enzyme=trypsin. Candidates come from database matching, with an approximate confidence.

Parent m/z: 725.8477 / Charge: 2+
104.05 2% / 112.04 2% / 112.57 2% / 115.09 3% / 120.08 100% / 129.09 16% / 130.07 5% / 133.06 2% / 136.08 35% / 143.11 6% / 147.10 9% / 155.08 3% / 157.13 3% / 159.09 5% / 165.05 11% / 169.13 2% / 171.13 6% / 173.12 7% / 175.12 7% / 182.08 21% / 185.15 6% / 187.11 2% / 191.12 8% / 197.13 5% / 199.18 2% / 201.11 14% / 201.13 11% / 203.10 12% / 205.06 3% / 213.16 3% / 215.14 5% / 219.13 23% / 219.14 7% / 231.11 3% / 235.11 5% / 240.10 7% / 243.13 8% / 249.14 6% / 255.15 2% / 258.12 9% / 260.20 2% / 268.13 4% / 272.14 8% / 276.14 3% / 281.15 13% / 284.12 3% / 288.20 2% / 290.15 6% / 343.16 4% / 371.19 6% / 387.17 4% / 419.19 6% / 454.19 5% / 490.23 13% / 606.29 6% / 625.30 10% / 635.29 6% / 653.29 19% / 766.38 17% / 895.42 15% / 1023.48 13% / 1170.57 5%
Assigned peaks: imm(F) (120.08); imm(Y) (136.08); y1 (182.08); a2 (191.12); int(LE-CO) (215.14); int(AY) (235.11); int(LE) (243.13); b3-H2O (272.14); int(QF) (276.14); y2 (281.15); b3 (290.15); int(AAEA) (343.16); int(LEQ) (371.19); b4 (419.19); b5 (490.23); b6-H2O (635.29); b6 (653.29); b7 (766.38); b8 (895.42); b9 (1023.48)
What it could be:
1. FAAEAYLEQFVY 0.99
Modified residues: none | Chemical formula: C71H95N13O20 | Monoisotopic mass: 1449.6816 Da | Mass error: -0.5 ppm | Explained intensity: 56%